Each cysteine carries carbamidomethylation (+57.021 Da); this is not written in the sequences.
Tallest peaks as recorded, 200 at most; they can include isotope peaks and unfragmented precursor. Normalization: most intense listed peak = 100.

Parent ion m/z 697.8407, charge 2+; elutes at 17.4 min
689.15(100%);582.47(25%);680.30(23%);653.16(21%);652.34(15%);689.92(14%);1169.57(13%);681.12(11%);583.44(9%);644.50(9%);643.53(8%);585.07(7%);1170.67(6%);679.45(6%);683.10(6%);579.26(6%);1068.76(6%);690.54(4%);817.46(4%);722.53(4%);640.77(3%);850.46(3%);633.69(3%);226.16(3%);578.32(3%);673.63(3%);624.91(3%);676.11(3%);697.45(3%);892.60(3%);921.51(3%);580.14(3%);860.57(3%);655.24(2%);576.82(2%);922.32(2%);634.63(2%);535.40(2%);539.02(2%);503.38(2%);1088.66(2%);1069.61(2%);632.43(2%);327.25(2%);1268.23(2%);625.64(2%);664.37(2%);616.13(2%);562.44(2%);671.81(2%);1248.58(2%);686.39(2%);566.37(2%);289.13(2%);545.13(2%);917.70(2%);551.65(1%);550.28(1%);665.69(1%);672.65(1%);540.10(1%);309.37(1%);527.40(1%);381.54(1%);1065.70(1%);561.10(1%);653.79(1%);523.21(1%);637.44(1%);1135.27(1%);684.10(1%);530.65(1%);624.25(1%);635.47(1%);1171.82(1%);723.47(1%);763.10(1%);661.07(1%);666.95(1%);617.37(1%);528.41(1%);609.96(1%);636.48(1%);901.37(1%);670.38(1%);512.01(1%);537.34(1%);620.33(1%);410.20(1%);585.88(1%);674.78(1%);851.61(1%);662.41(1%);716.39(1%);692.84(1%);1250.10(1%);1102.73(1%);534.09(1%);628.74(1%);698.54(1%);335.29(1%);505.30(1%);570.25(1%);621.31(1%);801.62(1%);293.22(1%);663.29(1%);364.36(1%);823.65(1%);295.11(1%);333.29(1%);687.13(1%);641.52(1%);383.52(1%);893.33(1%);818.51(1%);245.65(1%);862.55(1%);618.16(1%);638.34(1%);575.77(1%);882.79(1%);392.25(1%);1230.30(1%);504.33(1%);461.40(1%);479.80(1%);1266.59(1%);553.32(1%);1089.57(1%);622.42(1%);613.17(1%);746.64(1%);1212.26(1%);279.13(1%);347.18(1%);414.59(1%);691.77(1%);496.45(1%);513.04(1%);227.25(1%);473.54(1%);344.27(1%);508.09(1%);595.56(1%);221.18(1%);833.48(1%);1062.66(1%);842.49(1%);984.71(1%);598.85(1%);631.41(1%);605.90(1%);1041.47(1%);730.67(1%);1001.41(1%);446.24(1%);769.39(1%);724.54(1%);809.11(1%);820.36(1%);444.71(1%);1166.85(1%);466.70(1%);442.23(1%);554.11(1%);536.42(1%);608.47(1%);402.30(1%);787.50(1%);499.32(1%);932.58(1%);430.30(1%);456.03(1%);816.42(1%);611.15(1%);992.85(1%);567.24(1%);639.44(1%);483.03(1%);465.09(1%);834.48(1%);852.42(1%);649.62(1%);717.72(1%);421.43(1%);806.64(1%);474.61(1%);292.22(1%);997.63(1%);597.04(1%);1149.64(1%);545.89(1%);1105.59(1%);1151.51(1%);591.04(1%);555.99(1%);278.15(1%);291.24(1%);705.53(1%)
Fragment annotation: b2 226.16; b6-H2O 655.24; parent-H2O^2 689.15; y6 722.53; y6 M+1 723.47; y7 850.46; y7 M+1 851.61; y8 921.51; y10 1169.57; y10 M+1 1170.67
What it could be:
1) PQTFAQCTQSVK (near certain)
Mods: only the fixed ones
Calculated mass: 1393.6660 Da
Bond coverage: 4 of 11
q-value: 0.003

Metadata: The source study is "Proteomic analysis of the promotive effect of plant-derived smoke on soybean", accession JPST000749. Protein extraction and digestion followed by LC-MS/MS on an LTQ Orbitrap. Conditions of this sample: organism: Glycine max (soybean). Protein digestion was performed with trypsin. What were the spectra measured on? LTQ Orbitrap. Fragment masses are of low resolution, good to about 0.5 m/z.